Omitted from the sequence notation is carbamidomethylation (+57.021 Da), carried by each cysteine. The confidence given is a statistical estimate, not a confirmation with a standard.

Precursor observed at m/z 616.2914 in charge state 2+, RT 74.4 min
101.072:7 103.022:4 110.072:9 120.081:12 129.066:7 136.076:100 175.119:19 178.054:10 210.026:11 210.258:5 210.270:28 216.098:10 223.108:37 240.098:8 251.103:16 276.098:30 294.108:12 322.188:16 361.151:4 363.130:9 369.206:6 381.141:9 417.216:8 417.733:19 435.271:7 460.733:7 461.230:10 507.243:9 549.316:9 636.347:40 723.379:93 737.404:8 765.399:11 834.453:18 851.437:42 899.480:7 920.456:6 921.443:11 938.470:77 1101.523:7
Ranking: {"[Carbamyl]-SYSQSSNLFR": "firm"}
Modified residues: carbamylation on the N-terminus
Mass error: +4.3 ppm
Explained intensity: 78%
Bond coverage: 9 of 9
Neutral mass: 1230.568 Da
Annotated peaks: 101.072 (imm. Q), 120.081 (imm. F), 136.076 (imm. Y), 175.119 (y1), 216.098 (SQ internal), 223.108 (YS-28 internal), 251.103 (YS internal), 276.098 (b2-18), 294.108 (b2), 322.188 (y2), 363.130 (b3-18), 381.141 (b3), 417.216 (y7-18^2), 435.271 (y3), 460.733 (y8-18^2), 461.230 (y8-17^2), 549.316 (y4), 636.347 (y5), 723.379 (y6), 851.437 (y7), 920.456 (y8-18), 921.443 (y8-17), 938.470 (y8), 1101.523 (y9)

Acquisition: Origin (species): Homo sapiens. Conditions of this sample: strain: U2OS; material: cells; method: Q Exactive HF. Peptides were produced with trypsin as the protease. Ions fragmented via HCD.